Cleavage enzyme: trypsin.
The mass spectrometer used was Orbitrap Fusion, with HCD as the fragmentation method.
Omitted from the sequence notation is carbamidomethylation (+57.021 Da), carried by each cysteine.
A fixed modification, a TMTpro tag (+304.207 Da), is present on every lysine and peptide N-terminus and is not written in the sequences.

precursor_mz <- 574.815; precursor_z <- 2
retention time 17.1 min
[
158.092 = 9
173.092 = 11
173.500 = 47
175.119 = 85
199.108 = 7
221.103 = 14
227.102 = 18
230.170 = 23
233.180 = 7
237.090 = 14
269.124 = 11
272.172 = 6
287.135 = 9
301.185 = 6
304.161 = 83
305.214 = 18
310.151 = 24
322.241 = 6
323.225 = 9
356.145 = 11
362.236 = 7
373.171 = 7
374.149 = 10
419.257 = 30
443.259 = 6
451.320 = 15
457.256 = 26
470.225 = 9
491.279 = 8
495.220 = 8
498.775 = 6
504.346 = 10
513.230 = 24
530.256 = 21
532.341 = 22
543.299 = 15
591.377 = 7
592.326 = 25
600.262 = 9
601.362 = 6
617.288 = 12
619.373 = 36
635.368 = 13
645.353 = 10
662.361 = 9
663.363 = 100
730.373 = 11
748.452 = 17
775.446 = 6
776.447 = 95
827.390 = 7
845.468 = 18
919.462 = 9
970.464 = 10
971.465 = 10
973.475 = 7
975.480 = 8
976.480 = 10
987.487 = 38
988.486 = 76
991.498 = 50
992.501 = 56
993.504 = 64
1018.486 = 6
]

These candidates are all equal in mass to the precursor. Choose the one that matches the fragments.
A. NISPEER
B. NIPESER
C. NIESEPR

A, peptide NISPEER. Ion matches (b and y): 9 for A, 7 for B and 6 for C.

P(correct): 0.95
Fragment annotation: y1-NH3 = 158.092 | y1 = 175.119 | y2-NH3 = 287.135 | y2 = 304.161 | intact tag = 305.214 | int PEE = 356.145 | b1 = 419.257 | a2 = 504.346 | y4-NH3 = 513.230 | y4 = 530.256 | b2 = 532.341 | a3 = 591.377 | y5-NH3 = 600.262 | b3-H2O = 601.362 | y5 = 617.288 | b3 = 619.373 | y6 = 730.373 | b5 = 845.468